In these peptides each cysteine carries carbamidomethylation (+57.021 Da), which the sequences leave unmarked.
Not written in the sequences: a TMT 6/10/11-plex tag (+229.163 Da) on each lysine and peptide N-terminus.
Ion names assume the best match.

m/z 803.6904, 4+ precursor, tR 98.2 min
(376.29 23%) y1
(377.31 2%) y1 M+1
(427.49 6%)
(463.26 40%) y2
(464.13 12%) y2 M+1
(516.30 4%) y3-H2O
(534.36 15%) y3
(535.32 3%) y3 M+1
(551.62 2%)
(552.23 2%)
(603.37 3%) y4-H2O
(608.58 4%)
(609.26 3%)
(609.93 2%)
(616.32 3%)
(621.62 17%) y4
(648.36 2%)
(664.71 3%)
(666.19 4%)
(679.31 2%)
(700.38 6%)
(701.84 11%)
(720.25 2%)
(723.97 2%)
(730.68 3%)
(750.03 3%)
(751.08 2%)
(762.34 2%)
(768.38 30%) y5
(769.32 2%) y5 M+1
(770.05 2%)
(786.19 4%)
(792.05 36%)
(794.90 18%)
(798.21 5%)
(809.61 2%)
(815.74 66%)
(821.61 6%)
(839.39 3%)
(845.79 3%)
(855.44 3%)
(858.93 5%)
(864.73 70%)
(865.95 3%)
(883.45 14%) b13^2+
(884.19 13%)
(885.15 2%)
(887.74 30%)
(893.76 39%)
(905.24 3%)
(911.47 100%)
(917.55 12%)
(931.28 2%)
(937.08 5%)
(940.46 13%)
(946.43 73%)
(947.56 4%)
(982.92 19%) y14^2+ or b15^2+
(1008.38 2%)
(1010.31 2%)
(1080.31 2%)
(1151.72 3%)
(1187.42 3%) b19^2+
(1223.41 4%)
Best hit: GAIVTVSSGSCCKPTPQLAAFSASK (90%)
PTMs: only the fixed ones
Precursor mass error: -0.8 ppm
Explained intensity: 24%
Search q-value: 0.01
From protein: Inactive hydroxysteroid dehydrogenase-like protein 1 (Hsdl1, Q8BTX9)
Taxon: Mus musculus
Residues whose order the peaks leave open: G1-K13, P14-A19

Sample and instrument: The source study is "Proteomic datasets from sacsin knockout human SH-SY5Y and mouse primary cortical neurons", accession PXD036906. Sampled organism(s): Mus musculus. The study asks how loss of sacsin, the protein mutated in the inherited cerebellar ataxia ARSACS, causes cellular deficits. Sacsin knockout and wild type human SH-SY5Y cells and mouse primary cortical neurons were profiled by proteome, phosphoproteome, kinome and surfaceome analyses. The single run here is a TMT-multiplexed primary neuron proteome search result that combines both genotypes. Digestion was done with trypsin. Fragmentation method: CID. Fragment masses are of low resolution, good to about 0.5 m/z.